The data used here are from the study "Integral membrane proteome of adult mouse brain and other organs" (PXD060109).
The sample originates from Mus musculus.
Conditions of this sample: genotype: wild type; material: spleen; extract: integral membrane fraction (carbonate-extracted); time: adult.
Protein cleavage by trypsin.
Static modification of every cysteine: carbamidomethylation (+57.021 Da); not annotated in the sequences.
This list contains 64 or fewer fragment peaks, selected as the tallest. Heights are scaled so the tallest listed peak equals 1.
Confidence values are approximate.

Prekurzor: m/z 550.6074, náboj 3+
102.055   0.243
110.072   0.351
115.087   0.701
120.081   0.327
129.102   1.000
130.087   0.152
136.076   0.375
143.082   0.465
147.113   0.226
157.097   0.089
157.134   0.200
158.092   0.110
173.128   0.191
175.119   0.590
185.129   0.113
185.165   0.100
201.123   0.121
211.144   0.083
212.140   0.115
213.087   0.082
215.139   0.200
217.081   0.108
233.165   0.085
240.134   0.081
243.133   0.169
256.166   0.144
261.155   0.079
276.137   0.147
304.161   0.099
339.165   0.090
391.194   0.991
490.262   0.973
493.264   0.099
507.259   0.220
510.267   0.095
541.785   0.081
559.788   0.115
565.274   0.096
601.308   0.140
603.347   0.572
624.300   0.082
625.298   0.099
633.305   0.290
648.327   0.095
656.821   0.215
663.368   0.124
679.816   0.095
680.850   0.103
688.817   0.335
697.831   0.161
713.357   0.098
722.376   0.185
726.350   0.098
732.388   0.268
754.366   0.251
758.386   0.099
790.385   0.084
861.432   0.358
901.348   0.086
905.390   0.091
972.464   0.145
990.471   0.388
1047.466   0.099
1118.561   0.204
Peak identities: 391.194 [y3]; 490.262 [y4]; 115.087 [a2]; 175.119 [y1]; 603.347 [y5]; 143.082 [b2]; 990.471 [y8]; 861.432 [y7]; 688.817 [y11-18^2]; 633.305 [y10^2]; 732.388 [y6]; 754.366 [y12^2]; 102.055 [imm E]; 1118.561 [y9]; 157.134 [int. AL-28]; 215.139 [int. LE-28]; 243.133 [int. LE]; 697.831 [y11^2]; 276.137 [int. M[Oxidation]K]; 972.464 [y8-18]; 256.166 [b3]; 601.308 [y10-64^2]; 559.788 [y9^2]; 185.129 [int. AL]; 158.092 [y1-17]; 217.081 [int. SE]; 304.161 [y2]; 1047.466 [b9]; 624.300 [y10-18^2]
Match: AALEM[Oxidation]KEEELVSER (confident, 99%)
Modifications: oxidation on M5 | Explained intensity: 61% | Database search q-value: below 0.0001 | Protein's organism: Mus musculus | Precursor neutral mass: 1648.800 Da